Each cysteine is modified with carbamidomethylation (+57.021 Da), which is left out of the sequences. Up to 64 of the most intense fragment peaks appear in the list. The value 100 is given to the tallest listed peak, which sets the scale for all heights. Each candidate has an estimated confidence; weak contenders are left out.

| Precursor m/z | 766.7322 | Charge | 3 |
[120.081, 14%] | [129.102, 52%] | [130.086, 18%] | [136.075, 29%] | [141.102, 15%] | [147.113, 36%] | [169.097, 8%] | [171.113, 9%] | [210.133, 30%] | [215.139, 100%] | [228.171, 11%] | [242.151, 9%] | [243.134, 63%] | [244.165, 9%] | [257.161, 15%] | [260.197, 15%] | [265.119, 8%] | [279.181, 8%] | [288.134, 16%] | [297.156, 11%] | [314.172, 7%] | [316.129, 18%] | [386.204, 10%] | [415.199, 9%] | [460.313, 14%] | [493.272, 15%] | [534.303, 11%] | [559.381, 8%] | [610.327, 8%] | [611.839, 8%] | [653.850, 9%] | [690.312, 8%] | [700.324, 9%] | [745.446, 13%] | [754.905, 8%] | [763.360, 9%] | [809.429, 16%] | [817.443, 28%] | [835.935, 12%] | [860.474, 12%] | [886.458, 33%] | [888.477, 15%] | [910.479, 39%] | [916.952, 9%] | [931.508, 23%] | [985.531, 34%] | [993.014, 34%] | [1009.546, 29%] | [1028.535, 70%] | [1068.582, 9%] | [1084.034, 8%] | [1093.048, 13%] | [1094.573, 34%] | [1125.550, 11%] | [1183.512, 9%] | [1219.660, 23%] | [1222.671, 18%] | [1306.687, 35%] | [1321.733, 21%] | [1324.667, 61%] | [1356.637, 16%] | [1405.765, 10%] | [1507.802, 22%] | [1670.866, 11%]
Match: LEAGGVTYGEVKYADGEVSLIK [high, 99%]
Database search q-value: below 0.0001
Precursor neutral mass: 2297.175 Da
Marked peaks: y1 = 147.11; y2 = 260.20; y4 = 460.31; y5 = 559.38; y7 = 745.45; y8 = 860.47; y9 = 931.51; y10 = 1094.57; y11 = 1222.67; y11^2+ = 611.84; y12 = 1321.73; y14 = 1507.80; y15 = 1670.87; y15^2+ = 835.94; y16^2+ = 886.46; y19^2+ = 993.01; y20^2+ = 1028.54; y21^2+ = 1093.05; b2 = 243.13; b3 = 314.17; y1-H2O = 129.10; y1-NH3 = 130.09; a2 = 215.14; VK internal = 228.17; TY internal = 265.12; imm Y = 136.08

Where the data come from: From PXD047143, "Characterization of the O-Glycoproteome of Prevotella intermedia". Taxon: Prevotella intermedia ATCC 25611 = DSM 20706. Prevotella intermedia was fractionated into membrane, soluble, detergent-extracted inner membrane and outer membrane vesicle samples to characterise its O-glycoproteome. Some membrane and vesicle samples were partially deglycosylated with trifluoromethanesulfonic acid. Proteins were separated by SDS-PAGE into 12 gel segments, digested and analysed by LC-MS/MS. Conditions of this sample: strain: ATCC 25611. The sample was digested using trypsin. The spectra were recorded on Orbitrap Fusion Lumos.